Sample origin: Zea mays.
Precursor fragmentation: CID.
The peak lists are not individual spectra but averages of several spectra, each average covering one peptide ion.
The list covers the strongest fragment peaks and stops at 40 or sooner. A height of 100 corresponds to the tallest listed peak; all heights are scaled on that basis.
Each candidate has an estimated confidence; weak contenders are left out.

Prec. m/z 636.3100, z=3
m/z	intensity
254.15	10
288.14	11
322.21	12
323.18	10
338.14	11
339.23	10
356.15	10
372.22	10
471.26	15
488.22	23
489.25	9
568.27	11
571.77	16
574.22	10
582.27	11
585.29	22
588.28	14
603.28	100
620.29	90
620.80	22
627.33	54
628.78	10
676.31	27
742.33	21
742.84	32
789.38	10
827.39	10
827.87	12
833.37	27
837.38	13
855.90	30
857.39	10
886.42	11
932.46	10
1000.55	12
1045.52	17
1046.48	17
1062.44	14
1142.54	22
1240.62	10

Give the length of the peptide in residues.
Residue count: 18.

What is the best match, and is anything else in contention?
VPGVADEPPAHDHNQAPR
ID confidence: 99%

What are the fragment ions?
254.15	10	b(3)
288.14	11	?
322.21	12	?
323.18	10	?
338.14	11	?
339.23	10	?
356.15	10	?
372.22	10	?
471.26	15	y(4)
488.22	23	?
489.25	9	?
568.27	11	y(5)-NH3
571.77	16	y(10)++
574.22	10	?
582.27	11	?
585.29	22	y(5)
588.28	14	?
603.28	100	y(17)+++
620.29	90	y(11)++
620.80	22	y(11)++ isotope
627.33	54	?
628.78	10	?
676.31	27	y(12)-NH3++
742.33	21	y(13)++
742.84	32	y(13)++ isotope
789.38	10	?
827.39	10	y(15)++
827.87	12	?
833.37	27	?
837.38	13	y(7)
855.90	30	y(16)++
857.39	10	?
886.42	11	?
932.46	10	?
1000.55	12	?
1045.52	17	y(9)
1046.48	17	?
1062.44	14	?
1142.54	22	y(10)
1240.62	10	?